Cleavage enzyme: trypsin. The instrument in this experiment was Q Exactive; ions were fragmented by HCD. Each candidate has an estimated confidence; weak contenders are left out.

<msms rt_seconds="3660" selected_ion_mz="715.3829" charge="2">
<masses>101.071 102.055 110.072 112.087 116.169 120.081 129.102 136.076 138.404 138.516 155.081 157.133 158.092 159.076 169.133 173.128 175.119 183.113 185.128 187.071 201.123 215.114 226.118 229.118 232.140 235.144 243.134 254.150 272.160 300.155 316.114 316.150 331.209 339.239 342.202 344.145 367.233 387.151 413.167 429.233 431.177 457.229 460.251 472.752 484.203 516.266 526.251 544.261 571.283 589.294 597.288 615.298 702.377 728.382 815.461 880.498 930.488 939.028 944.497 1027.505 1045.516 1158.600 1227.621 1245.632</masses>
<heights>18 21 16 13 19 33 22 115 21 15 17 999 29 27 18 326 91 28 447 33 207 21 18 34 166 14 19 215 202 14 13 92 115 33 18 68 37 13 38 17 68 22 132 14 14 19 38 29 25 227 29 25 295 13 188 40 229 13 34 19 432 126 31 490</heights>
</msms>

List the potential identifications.
AISLDDLLEEVGR
Confidence in the match: secure

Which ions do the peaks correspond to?
102.055 is immonium E | 112.087 is immonium R-NH3 | 157.133 is a2+ | 158.092 is y1-NH3+ | 173.128 is int(IS-CO) | 175.119 is y1+ | 183.113 is int(IS-H2O) | 185.128 is b2+ | 201.123 is int(IS) | 215.114 is y2-NH3+ | 229.118 is int(LD) | 232.140 is y2+ | 243.134 is int(LE) | 254.150 is b3-H2O+ | 272.160 is b3+ | 316.150 is int(SLD) | 331.209 is y3+ | 342.202 is int(DLL) | 344.145 is int(LDD) | 367.233 is b4-H2O+ | 429.233 is int(ISLD) | 431.177 is int(SLDD) | 457.229 is int(LDDL) | 460.251 is y4+ | 571.283 is y5-H2O+ | 589.294 is y5+ | 597.288 is b6-H2O+ | 615.298 is b6+ | 702.377 is y6+ | 728.382 is b7+ | 815.461 is y7+ | 930.488 is y8+ | 1027.505 is y9-H2O+ | 1045.516 is y9+ | 1158.600 is y10+ | 1227.621 is y11-H2O+ | 1245.632 is y11+

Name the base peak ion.
The peak at m/z 157.133 comes from a2+, that is, the first 2 residues (AI), charge 1+, minus CO.